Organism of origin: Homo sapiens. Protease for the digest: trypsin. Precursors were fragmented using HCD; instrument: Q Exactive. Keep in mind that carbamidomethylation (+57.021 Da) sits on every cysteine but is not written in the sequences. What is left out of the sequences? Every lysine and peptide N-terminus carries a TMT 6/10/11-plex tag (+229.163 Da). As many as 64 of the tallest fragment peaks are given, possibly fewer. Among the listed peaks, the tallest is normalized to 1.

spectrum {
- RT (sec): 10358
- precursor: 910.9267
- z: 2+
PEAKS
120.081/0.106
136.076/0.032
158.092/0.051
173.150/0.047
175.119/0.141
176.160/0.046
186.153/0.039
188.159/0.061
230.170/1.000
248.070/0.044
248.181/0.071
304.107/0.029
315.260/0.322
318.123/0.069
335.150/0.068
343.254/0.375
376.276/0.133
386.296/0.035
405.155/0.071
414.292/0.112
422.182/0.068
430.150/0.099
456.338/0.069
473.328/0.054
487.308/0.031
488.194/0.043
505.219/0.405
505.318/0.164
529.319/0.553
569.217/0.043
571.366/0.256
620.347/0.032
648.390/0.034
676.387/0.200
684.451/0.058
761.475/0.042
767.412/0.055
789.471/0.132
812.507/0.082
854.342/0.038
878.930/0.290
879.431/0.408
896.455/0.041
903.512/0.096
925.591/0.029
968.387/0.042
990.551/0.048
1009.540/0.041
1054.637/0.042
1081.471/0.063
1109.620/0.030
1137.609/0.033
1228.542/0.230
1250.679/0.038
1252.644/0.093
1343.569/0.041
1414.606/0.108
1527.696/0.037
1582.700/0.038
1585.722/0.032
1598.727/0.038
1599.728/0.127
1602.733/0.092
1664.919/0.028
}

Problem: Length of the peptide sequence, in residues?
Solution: 13 amino acid residues.

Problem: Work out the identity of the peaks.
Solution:
175.119,y1
335.150,y2
422.182,y3
569.217,y4
343.254,b1
414.292,b2
529.319,b3
676.387,b4
789.471,b5
903.512,b6
990.551,b7
1137.609,b8
1252.644,b9
158.092,y1-NH3
318.123,y2-NH3
405.155,y3-NH3
505.219,y4-CH4SO
854.342,y7-CH4SO
968.387,y8-CH4SO
1081.471,y9-CH4SO
1228.542,y10-CH4SO
1343.569,y11-CH4SO
1414.606,y12-CH4SO
315.260,a1
386.296,a2
648.390,a4
761.475,a5
1109.620,a8
878.930,parent-CH4SO^2
120.081,imm F
230.170,cleaved tag
879.431,parent-CH4SO^2 iso1

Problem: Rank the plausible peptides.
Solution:
1) IADFLNSFDM(+15.99)SCR (high)

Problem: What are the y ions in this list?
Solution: y1, y2, y3 and y4.

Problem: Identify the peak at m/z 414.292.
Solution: m/z: 414.292 | Ion: b2 | Description: the first 2 residues (IA), charge 1+